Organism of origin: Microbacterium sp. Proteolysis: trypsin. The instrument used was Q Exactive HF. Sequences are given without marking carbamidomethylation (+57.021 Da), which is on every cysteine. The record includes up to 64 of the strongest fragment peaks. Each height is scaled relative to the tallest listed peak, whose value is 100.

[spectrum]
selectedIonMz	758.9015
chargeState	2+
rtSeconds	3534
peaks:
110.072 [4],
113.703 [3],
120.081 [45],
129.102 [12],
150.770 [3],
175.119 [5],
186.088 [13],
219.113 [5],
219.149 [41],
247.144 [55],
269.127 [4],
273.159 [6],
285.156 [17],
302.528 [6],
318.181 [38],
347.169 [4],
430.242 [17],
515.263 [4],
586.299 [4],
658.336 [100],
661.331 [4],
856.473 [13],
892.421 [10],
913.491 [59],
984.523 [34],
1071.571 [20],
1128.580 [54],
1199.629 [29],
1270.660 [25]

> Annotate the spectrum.
y1+ (175.12), y4+ (430.24), y6+ (658.34), y8+ (856.47), y9+ (913.49), y10+ (984.52), y11+ (1071.57), y12+ (1128.58), y13+ (1199.63), y14+ (1270.66), b2+ (247.14), b3+ (318.18), b8+ (661.33), b6-H2O+ (515.26), b7-H2O+ (586.30), a2+ (219.15), int FA (219.11), immonium F (120.08)

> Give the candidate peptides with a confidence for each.
VFAAGSAGVVPMPTGR
Confidence: 99%

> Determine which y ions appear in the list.
y1, y4, y6, y8, y9, y10, y11, y12, y13 and y14.

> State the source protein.
MerR family transcriptional regulator (F6W70_00850, A0AAD3X3X0, Microbacterium maritypicum), residues 106 to 121; it is shared, with other genes numbering 2.